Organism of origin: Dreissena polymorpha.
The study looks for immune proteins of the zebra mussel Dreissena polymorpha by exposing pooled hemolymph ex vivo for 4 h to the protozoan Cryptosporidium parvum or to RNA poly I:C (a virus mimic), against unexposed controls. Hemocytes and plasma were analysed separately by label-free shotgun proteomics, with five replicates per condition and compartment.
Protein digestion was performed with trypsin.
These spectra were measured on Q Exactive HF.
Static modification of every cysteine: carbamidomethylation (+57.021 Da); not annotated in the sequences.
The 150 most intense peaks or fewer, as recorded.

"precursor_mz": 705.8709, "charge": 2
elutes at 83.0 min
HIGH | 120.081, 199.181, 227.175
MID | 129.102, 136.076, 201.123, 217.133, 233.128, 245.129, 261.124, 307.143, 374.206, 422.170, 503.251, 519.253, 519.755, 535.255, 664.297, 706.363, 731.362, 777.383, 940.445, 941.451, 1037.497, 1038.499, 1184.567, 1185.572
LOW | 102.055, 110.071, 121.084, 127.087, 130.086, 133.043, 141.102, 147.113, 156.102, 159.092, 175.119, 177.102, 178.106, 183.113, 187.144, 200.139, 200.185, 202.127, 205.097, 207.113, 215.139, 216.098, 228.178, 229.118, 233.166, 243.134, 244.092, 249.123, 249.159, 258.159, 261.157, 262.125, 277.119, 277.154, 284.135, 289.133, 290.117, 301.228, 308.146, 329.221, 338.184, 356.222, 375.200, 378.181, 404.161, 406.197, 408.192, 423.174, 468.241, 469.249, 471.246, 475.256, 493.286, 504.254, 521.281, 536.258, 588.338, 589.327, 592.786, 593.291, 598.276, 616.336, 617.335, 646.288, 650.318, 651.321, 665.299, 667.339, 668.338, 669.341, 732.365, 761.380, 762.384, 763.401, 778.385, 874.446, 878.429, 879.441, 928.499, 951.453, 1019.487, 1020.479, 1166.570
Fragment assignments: y1 +K at 147.113; y2 +C at 307.143; y3 +D at 422.170; y4 +L at 535.255; y5 +E at 664.297; y6 +L at 777.383; y7 +Y at 940.445; y8 +P at 1037.497; y8²⁺ at 519.253; y9 +F at 1184.567; y9²⁺ at 592.786; b2 +LI at 227.175; y1-H2O at 129.102; y1-NH3 at 130.086; y2-H2O at 289.133; y2-NH3 at 290.117; y3-H2O at 404.161; y5-H2O at 646.288; y8-H2O at 1019.487; a2 at 199.181; internal LD-CO at 201.123; internal LE-CO at 215.139; internal FP-CO at 217.133; internal LD at 229.118; internal PY-CO at 233.128; internal LE at 243.134; internal FP at 245.129; internal YL-CO at 249.159; internal PY at 261.124; internal YL at 277.154; internal PYL at 374.206; internal YLE at 406.197; internal FPY at 408.192; internal LELD at 471.246; internal PYLE at 503.251; internal PYLEL at 616.336; internal PYLELD at 731.362; imm. E at 102.055; imm. F at 120.081; imm. C(cam) at 133.043; imm. Y at 136.076; imm. F M+1 at 121.084; a2 M+1 at 200.185; internal LD-CO M+1 at 202.127; b2 M+1 at 228.178; internal PY M+1 at 262.125; y2 M+1 at 308.146; y3 M+1 at 423.174; internal PYLE M+1 at 504.254; y8²⁺ M+1 at 519.755; y4 M+1 at 536.258; y9²⁺ M+1 at 593.291; internal PYLEL M+1 at 617.335; y5 M+1 at 665.299; internal PYLELD M+1 at 732.365; y6 M+1 at 778.385; y7 M+1 at 941.451; y8 M+1 at 1038.499; y9 M+1 at 1185.572
Best candidate: LIFPYLELDCK [99%]
Molecular formula: C67H103N13O18S; Cleavages seen: 9 of 10; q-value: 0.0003; Protein match: Isocitrate dehydrogenase [NADP] (DPMN_020982, A0A9D4NM55); Protein positions: 68-78; Taxon: Dreissena polymorpha; Measured neutral mass: 1409.727 Da; Stretches of unproven order: none